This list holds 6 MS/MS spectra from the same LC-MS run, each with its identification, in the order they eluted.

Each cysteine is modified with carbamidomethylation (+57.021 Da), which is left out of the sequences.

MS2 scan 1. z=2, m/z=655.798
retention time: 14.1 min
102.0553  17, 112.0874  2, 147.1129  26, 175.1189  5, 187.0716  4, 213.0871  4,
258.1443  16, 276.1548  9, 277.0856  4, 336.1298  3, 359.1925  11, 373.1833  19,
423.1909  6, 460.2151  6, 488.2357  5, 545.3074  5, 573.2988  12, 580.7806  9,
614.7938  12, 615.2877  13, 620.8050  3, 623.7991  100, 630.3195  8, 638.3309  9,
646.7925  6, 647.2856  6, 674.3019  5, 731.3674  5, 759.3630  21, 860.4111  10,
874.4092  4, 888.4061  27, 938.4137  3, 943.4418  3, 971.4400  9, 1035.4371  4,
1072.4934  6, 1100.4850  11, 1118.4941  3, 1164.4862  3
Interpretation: RTDSIGEEM[Oxidation]EK [99%]
Backbone bonds with an ion: 8 of 10
Protein match: Versican core protein (VCAN, A0A8P0NAS1)
Protein positions: 2173-2183
Taxon: Canis lupus
Fragment annotation:
147.1129	y1
276.1548	y2
423.1909	y3
938.4137	y8
373.1833	b3
460.2151	b4
573.2988	b5
630.3195	b6
759.3630	b7
888.4061	b8
1035.4371	b9
1164.4862	b10
258.1443	y2-H2O
359.1925	y3-CH4SO
488.2357	y4-CH4SO
674.3019	y6-CH4SO
874.4092	y8-CH4SO
971.4400	b9-CH4SO
1100.4850	b10-CH4SO
545.3074	a5
731.3674	a7
860.4111	a8
623.7991	p-CH4SO^2
646.7925	p-H2O^2
647.2856	p-NH3^2
102.0553	Imm-E
112.0874	Imm-R-NH3

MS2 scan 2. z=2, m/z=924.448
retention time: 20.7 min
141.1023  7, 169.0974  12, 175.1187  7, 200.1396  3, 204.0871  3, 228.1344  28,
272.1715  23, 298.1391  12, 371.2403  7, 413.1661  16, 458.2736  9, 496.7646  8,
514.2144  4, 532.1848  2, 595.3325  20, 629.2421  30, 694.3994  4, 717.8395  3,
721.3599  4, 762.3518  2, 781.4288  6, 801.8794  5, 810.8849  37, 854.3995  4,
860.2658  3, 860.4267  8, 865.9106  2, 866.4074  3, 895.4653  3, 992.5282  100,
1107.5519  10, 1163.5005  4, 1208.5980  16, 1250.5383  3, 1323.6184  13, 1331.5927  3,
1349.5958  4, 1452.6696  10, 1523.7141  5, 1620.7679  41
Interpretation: VQPAEDTDPNSVHSVPR [99%]
Backbone bonds with an ion: 15 of 16
Fragment annotation:
175.1187	y1
272.1715	y2
371.2403	y3
458.2736	y4
595.3325	y5
694.3994	y6
781.4288	y7
895.4653	y8
992.5282	y9
496.7646	y9^2
1107.5519	y10
1208.5980	y11
1323.6184	y12
1452.6696	y13
1523.7141	y14
762.3518	y14^2
1620.7679	y15
810.8849	y15^2
228.1344	b2
717.8395	y13-H2O^2
801.8794	y15-H2O^2
865.9106	y16-H2O^2
866.4074	y16-NH3^2
200.1396	a2
141.1023	int(PA-CO)
169.0974	int(PA)
298.1391	int(PAE)
413.1661	int(PAED)
514.2144	int(PAEDT)
629.2421	int(PAEDTD)

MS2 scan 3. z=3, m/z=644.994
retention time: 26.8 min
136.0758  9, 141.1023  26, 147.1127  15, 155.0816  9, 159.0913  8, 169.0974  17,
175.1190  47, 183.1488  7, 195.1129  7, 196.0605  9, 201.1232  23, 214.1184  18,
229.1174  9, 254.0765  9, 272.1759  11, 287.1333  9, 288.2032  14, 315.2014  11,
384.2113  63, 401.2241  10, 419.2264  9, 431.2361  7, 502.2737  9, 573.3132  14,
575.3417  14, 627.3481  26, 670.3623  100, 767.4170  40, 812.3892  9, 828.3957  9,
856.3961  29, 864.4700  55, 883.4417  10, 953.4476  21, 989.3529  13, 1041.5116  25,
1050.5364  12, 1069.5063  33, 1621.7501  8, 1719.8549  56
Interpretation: VNPFRPGDGEPPPAAGAQR [99%]
Backbone bonds with an ion: 9 of 18
Protein match: Zyxin (ZYX, A0A8C0Q872)
Protein positions: 36-54
Taxon: Canis lupus
Fragment annotation:
175.1190	y1
431.2361	y4
502.2737	y5
573.3132	y6
670.3623	y7
767.4170	y8
384.2113	y8^2
864.4700	y9
1050.5364	y11
1719.8549	y17
214.1184	b2
883.4417	b8
1069.5063	b10
1041.5116	a10
141.1023	int(PA-CO)
155.0816	int(PG)
169.0974	int(PA)
195.1129	int(PP)

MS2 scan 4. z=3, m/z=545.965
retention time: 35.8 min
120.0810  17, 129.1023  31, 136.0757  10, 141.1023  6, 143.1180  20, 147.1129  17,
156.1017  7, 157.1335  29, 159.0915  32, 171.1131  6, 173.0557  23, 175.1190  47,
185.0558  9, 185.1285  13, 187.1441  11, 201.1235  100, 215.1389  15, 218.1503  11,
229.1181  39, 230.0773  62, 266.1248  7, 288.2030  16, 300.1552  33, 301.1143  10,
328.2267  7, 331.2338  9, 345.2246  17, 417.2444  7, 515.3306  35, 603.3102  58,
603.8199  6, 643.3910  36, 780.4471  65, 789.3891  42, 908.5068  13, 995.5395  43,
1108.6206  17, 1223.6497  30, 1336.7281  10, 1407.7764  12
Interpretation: EVALDLSQHQGIAVR [98%]
Backbone bonds with an ion: 11 of 14
Protein match: Sulfhydryl oxidase (QSOX1, A0A8C0PUZ8)
Protein positions: 200-214
Taxon: Canis lupus
Fragment annotation:
175.1190	y1
345.2246	y3
515.3306	y5
643.3910	y6
780.4471	y7
908.5068	y8
995.5395	y9
1108.6206	y10
1223.6497	y11
1336.7281	y12
1407.7764	y13
229.1181	b2
300.1552	b3
603.8199	y11-NH3^2
201.1235	a2
143.1180	int(VA-CO)
157.1335	int(AL-CO)
171.1131	int(VA)
185.1285	int(AL)
266.1248	int(QH)
Probably mixed in: DGGAWGEELR, 2+, precursor 545.25. Ions: b2 173.0557, b3 230.0773, y2 288.2030, b4 301.1143, y3 417.2444, y5 603.3102, y6 789.3891

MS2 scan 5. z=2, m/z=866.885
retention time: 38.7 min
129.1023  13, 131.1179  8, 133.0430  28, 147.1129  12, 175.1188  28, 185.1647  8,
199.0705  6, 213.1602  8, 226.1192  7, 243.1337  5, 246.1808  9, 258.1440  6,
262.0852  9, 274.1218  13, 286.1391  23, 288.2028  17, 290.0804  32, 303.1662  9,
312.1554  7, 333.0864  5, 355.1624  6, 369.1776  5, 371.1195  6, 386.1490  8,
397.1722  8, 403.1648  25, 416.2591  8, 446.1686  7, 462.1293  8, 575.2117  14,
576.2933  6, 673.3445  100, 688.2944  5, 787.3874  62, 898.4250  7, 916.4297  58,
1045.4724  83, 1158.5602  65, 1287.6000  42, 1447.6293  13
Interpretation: GDLCELEENPCQLR [99%]
Backbone bonds with an ion: 11 of 13
Fragment annotation:
175.1188	y1
288.2028	y2
416.2591	y3
576.2933	y4
673.3445	y5
787.3874	y6
916.4297	y7
1045.4724	y8
1158.5602	y9
1287.6000	y10
1447.6293	y11
286.1391	b3
446.1686	b4
575.2117	b5
688.2944	b6
898.4250	y7-H2O
258.1440	a3
243.1337	int(EL)
262.0852	int(CE-CO)
274.1218	int(LC)
290.0804	int(CE)
386.1490	int(PCQ)
403.1648	int(LCE)
133.0430	Imm-C(cam)

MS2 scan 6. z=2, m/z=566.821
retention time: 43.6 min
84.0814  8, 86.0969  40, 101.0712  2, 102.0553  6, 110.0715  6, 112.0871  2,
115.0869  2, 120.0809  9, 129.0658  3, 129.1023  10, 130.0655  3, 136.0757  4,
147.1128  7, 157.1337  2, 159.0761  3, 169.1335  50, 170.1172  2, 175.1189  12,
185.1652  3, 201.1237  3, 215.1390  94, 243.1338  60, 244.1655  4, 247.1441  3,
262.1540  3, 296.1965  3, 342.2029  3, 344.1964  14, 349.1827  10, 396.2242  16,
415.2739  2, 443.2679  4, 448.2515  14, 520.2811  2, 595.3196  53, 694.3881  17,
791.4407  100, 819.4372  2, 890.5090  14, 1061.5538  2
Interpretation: EIVPVFVSSR [99%]
Backbone bonds with an ion: 8 of 9
Protein match: Acetyl-CoA acetyltransferase 2 (ACAT2, A0A8C0NFX7)
Protein positions: 201-210
Taxon: Canis lupus
Fragment annotation:
175.1189	y1
262.1540	y2
349.1827	y3
448.2515	y4
595.3196	y5
694.3881	y6
791.4407	y7
396.2242	y7^2
890.5090	y8
243.1338	b2
342.2029	b3
102.0553	a1
215.1390	a2
247.1441	int(VF)
296.1965	int(VPV)
344.1964	int(PVF)
443.2679	int(VPVF)
86.0969	Imm-L/I
112.0871	Imm-R-NH3
120.0809	Imm-F

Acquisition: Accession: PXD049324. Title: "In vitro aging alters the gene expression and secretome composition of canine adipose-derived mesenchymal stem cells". Source species: Canis lupus familiaris. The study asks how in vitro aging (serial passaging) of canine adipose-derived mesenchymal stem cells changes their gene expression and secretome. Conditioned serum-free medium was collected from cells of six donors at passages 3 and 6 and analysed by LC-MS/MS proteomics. 48 h serum-free DMEM conditioned medium; TCA/deoxycholate precipitation, DTT/IAA, trypsin digestion; EASY-nLC 1200 C18 2 h gradient; Q Exactive Plus DDA top-12. Protease used: trypsin. MS used: Q Exactive Plus.